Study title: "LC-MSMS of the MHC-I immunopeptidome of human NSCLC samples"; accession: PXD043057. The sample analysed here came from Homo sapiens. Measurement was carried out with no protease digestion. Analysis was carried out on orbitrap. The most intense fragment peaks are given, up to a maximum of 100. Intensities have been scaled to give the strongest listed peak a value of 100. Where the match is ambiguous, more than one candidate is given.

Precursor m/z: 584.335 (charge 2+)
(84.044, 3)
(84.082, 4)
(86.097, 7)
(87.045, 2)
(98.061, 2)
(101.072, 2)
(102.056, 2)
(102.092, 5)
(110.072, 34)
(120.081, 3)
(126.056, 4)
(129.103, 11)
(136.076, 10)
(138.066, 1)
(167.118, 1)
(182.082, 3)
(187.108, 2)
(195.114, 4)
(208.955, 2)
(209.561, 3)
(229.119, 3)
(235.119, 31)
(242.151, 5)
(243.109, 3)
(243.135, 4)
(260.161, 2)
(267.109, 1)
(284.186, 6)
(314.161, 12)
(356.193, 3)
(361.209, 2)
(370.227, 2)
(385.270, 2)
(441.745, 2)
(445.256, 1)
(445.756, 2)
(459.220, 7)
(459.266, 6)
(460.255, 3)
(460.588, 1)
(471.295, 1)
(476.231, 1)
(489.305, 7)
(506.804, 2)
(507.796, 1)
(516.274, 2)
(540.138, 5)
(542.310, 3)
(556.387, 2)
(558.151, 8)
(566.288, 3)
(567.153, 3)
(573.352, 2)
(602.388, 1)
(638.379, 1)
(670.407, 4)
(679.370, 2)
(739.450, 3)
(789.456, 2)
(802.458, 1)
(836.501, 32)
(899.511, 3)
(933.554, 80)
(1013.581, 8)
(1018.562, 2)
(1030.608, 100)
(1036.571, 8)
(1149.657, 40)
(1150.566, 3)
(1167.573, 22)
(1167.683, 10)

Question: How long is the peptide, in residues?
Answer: Number of residues: 10.

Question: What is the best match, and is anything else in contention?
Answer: HPPPHLKTQL 99%

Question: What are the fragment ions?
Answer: 260.16 y2; 361.21 y3; 489.31 y4; 602.39 y5; 739.45 y6; 370.23 y6 2+; 836.50 y7; 933.55 y8; 1030.61 y9; 235.12 b2; 566.29 b5; 679.37 b6; 1036.57 b9; 242.15 y2-H2O; 243.14 y2-NH3; 471.30 y4-H2O; 1013.58 y9-NH3; 506.80 y9-H2O 2+; 314.16 b3-H2O; 789.46 b7-H2O; 445.76 b8-H2O 2+; 1018.56 b9-H2O; 167.12 int(PP-CO); 195.11 int(PP); 445.26 int(PPHL); 542.31 int(PPPHL); 573.35 int(PPHLK); 670.41 int(PPPHLK); 84.04 imm Q-NH3; 84.08 imm K-NH3; 86.10 imm L/I; 101.07 imm Q; 110.07 imm H

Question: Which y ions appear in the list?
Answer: y2, y3, y4, y5, y6, y7, y8 and y9.